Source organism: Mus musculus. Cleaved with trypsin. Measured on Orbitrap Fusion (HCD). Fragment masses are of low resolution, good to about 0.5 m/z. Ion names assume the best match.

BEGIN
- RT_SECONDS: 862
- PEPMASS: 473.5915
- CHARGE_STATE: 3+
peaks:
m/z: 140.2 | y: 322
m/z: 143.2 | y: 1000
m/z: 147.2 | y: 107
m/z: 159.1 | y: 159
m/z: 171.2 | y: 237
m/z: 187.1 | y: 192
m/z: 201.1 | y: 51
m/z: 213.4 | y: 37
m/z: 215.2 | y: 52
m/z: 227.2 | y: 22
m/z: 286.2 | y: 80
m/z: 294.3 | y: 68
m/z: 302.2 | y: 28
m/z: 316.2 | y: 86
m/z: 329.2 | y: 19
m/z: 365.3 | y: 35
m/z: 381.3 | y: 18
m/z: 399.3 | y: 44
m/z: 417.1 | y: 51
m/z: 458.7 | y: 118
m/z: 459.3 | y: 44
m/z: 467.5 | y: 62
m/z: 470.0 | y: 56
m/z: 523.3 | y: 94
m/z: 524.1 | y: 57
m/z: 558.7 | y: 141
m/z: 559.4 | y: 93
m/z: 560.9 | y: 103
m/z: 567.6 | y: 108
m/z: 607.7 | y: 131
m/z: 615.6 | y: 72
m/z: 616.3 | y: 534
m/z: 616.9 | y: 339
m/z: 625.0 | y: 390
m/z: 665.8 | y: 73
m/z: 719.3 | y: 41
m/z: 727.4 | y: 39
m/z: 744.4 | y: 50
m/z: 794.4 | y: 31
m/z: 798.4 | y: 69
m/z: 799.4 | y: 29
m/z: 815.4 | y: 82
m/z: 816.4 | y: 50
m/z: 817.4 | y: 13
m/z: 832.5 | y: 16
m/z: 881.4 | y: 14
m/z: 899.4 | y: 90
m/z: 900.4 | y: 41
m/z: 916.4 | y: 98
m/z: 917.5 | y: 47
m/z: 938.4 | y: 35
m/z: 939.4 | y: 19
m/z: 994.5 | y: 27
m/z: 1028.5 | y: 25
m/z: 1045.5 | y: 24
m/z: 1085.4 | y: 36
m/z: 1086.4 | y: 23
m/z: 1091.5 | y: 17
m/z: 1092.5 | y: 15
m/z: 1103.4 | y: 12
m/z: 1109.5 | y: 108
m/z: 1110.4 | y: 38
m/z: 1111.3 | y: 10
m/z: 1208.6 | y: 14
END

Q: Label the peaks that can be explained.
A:
147.2: y1
159.1: a2
187.1: b2
286.2: b3
459.3: b8^2
523.3: b9^2
567.6: y9^2
616.9: y10^2
744.4: b7-17
899.4: b8-18
916.4: y7-17
1028.5: b9-17
1045.5: b9

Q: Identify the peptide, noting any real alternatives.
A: SVVEAM[+15.9949]QRQARK, highly likely

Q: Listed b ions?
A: b2, b3, b8 and b9.

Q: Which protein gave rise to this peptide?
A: Histone-lysine N-methyltransferase ASH1L (Ash1l, Q99MY8), residues 1794 to 1805.

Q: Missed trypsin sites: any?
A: Count: 2. Location: after R8 and R11.